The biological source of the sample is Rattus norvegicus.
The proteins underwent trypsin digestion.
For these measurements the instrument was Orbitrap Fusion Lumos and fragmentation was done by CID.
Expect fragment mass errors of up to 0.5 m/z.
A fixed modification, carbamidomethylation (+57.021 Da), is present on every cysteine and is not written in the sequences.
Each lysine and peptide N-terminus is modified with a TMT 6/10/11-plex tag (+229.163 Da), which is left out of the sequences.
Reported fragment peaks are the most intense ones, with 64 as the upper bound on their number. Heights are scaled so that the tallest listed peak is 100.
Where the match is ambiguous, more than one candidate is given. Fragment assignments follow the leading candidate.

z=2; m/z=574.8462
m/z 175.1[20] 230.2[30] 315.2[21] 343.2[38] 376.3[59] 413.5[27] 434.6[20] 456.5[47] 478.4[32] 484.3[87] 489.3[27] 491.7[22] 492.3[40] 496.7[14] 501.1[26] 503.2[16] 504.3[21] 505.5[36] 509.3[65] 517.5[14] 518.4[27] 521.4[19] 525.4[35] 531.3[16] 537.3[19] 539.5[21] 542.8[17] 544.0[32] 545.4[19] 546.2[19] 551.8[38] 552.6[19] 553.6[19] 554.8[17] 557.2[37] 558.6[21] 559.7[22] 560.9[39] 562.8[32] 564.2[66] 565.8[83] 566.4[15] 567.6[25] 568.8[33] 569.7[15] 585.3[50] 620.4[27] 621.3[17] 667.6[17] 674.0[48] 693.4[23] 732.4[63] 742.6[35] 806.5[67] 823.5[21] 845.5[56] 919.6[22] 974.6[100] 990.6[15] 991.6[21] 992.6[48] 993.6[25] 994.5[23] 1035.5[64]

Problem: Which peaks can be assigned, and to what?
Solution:
175.1 y1 +R
564.2 y4 +FLE
693.4 y5 +E
806.5 y6 +I
343.2 b1 +L
585.3 b3 +IE
732.4 b4 +F
845.5 b5 +L
974.6 b6 +E
315.2 a1
565.8 p-H2O^2

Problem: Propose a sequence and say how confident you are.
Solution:
1. LIEFLER	almost certain, 98%

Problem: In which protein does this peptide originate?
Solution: Sulfotransferase 1E1 (Sult1e1, P52844), residues 207 to 213; the same sequence is also encoded elsewhere (other genes: 1).

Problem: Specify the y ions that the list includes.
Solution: y1, y4, y5 and y6.